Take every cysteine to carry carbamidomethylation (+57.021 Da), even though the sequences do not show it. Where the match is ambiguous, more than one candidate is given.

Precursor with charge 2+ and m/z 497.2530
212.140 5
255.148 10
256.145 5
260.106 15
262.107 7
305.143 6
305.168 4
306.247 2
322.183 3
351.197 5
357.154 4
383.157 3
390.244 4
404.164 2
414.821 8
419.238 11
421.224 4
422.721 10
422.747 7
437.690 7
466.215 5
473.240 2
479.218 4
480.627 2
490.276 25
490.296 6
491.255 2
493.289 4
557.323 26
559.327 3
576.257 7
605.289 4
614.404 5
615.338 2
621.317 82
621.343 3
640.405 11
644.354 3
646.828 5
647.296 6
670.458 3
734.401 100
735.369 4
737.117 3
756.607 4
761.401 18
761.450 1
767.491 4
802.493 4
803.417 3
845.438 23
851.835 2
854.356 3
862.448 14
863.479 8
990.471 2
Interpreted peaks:
419.238: y3 +FPR
490.276: y4 +A
621.317: y5 +M
734.401: y6 +L
260.106: b2 +MQ
845.438: y7-NH3
Sequence: MQLMAFPR (prob. 99%)
Elemental formula: C44H72N12O10S2
Monoisotopic mass: 992.4936 Da
Intensity explained: 49%
From protein: beta-N-acetylhexosaminidase (CCNA_00456, A0A0H3C3S4)
Observed mass: 992.491 Da
Order taken from the database: M1-Q2, F6-R8

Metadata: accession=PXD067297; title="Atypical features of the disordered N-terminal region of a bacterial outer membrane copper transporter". Taxon: Caulobacter vibrioides NA1000. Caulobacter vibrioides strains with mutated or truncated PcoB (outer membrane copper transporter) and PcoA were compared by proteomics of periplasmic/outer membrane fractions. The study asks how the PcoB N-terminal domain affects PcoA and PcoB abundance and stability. Sample details: strain: NA1000; medium: PYE. Peptides were generated by digestion with trypsin. The mass spectrometer used for acquisition was timsTOF Pro.